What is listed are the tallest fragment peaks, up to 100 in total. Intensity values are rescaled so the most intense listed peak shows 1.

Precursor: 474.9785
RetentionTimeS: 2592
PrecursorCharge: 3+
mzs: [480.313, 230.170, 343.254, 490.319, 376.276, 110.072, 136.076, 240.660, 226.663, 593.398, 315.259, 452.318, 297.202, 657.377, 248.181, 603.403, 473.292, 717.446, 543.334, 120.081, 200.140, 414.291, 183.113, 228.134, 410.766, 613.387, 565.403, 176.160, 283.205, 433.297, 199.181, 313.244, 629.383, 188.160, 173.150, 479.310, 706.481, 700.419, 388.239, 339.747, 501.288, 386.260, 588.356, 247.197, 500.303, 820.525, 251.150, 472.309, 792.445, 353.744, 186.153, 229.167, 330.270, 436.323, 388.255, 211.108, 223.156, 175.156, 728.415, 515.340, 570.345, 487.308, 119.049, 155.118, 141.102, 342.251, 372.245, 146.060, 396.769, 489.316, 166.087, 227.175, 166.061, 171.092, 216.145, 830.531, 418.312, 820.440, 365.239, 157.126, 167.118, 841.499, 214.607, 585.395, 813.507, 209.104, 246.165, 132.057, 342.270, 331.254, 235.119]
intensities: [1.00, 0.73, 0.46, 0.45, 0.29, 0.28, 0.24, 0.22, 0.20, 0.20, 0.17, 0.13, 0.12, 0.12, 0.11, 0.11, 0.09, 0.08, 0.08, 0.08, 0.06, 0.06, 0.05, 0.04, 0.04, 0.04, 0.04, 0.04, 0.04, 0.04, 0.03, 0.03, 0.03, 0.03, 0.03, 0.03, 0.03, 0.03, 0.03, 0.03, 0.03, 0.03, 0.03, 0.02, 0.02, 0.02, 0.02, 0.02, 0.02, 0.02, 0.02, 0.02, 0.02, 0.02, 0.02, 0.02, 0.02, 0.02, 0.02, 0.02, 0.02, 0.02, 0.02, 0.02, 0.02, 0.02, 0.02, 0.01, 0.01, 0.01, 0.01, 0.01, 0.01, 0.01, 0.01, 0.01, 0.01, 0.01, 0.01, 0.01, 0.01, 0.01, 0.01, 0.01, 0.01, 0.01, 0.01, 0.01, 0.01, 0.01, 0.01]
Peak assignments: 110.07 (H immonium), 199.18 (internal LL-28), 200.14 (internal LN-28), 223.16 (internal HL-28), 227.18 (internal LL), 228.13 (internal LN), 230.17 (tag ion), 240.66 (b2^2), 251.15 (internal HL), 297.20 (b3^2), 315.26 (a1), 343.25 (b1), 353.74 (b4^2), 376.28 (y1), 410.77 (b5^2), 452.32 (a2), 472.31 (y6^2), 473.29 (y2-17), 480.31 (b2), 490.32 (y2), 565.40 (a3), 585.40 (y3-18), 593.40 (b3), 603.40 (y3), 700.42 (y4-17), 706.48 (b4), 717.45 (y4), 813.51 (y5-17), 820.53 (b5), 830.53 (y5)
Call: [+229.1629]-IHLLNINK[+229.1629] (confidence 0.99)
Error: +0.9 ppm; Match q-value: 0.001; Protein match: U3 small nucleolar RNA-associated protein 21, putative (PF3D7_1357700, A0A5K1K903); Taxon: Plasmodium falciparum

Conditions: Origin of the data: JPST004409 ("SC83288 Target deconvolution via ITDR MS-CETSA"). Taxonomy: Plasmodium falciparum. Sample details: run type: fraction series; material: live cells; treatment: SC83288 dose series and vehicle (DMSO); thermal challenge temperature: 37 °C; TMT channels: 10-point SC83288 concentration range and DMSO; fraction: 8. Enzymatic digestion was performed using trypsin. The instrument was Q Exactive, and the fragmentation method was HCD.